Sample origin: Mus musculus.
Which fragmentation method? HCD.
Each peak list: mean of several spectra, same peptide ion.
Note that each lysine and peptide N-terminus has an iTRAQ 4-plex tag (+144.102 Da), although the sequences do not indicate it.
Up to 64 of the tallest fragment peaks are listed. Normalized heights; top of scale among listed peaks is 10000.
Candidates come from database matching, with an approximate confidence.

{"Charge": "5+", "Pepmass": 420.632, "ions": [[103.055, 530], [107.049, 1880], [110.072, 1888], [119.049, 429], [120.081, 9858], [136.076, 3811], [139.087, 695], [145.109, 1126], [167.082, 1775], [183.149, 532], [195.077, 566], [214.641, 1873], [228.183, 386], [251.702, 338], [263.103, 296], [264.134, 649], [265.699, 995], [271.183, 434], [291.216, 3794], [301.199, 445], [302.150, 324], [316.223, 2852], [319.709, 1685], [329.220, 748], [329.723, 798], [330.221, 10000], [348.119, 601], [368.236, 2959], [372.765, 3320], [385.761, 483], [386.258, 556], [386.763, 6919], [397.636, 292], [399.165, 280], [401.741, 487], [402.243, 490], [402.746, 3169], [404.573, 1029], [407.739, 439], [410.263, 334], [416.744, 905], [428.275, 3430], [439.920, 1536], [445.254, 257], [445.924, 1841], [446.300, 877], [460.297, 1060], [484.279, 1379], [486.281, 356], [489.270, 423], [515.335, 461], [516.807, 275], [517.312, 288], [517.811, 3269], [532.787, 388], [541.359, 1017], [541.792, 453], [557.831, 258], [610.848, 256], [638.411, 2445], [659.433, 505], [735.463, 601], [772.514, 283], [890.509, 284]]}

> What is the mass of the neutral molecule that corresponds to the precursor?
2098.124 Da [(m/z − 1.00728) × 5].

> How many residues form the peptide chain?
13 amino acid residues.

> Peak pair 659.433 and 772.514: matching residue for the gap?
The spacing comes out at 113.081. That corresponds to leucine or isoleucine (L/I), residue mass 113.084.

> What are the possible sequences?
LKELFDYS(+79.97)PPLHK, confident, 99%

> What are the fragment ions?
291.216 y1
428.275 y2
214.641 y2++
541.359 y3
271.183 y3++
638.411 y4
319.709 y4++
735.463 y5
368.236 y5++
265.699 b2++
659.433 b3
330.221 b3++
772.514 b4
386.763 b4++
460.297 b5++
517.811 b6++
410.263 y2-H2O
402.746 y6-H3PO4++
484.279 y7-H3PO4++
541.792 y8-H3PO4++
263.103 internal FD
402.243 internal KE
445.254 internal PPLH
515.335 internal KEL
110.072 imm(H)
120.081 imm(F)
136.076 imm(Y)
145.109 tag ion

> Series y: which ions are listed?
y1, y2, y3, y4 and y5.

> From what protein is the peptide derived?
Bcl-2-associated transcription factor 1 (Bclaf1, Q8K019), residues 503 to 515.